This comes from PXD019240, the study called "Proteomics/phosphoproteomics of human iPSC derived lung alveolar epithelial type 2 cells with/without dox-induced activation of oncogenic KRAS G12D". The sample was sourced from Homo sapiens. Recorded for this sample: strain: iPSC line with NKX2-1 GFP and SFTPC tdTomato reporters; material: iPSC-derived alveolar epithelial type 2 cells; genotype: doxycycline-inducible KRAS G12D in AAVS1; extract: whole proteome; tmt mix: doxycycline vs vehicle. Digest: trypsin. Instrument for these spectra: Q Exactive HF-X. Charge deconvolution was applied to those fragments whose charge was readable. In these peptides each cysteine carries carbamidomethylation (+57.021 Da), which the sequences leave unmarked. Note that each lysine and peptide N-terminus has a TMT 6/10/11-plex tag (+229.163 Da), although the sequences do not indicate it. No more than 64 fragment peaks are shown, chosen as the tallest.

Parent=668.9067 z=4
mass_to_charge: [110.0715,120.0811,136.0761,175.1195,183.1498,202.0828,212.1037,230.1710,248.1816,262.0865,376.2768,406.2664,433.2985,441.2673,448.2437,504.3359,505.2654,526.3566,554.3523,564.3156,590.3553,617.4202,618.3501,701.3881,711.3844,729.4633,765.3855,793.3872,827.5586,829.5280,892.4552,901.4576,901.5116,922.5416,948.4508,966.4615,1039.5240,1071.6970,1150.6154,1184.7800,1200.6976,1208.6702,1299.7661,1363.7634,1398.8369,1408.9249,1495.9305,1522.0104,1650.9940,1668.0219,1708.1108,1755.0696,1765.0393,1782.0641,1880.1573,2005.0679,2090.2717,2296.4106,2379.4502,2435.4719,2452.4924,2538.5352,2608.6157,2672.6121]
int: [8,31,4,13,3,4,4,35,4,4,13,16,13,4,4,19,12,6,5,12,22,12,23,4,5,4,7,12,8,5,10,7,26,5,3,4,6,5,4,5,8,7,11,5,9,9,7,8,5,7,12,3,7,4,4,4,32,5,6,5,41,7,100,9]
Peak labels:
376.2768: y1 +K
433.2985: y2 +G
504.3359: y3 +A
617.4202: y4 +I
827.5586: y6 +PL
1408.9249: y11
1522.0104: y12 +I
1708.1108: y14 +SV
1880.1573: y16 +GD
2296.4106: y19 +FLR
1363.7634: b10
729.4633: b4-CH4SO
901.5116: b6-CH4SO
1200.6976: b9-CH4SO
1299.7661: b10-CH4SO
1398.8369: b11-CH4SO
1668.0219: b13-CH4SO
1782.0641: b14-CH4SO
2672.6121: prec
120.0811: imm F
230.1710: intact tag
Call: M(ox)FLRGDSVIVVLRNPLIAGK (confident, 99%)
Modified residues: oxidation on M1
Theoretical neutral mass: 2671.5977 Da
Precursor mass error: +0.0 ppm
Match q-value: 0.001
Protein's organism: Homo sapiens
Neutral mass: 2671.598 Da
Stretches of unproven order: F2-R4, G5-D6, S7-V8, V11-N14, P15-L16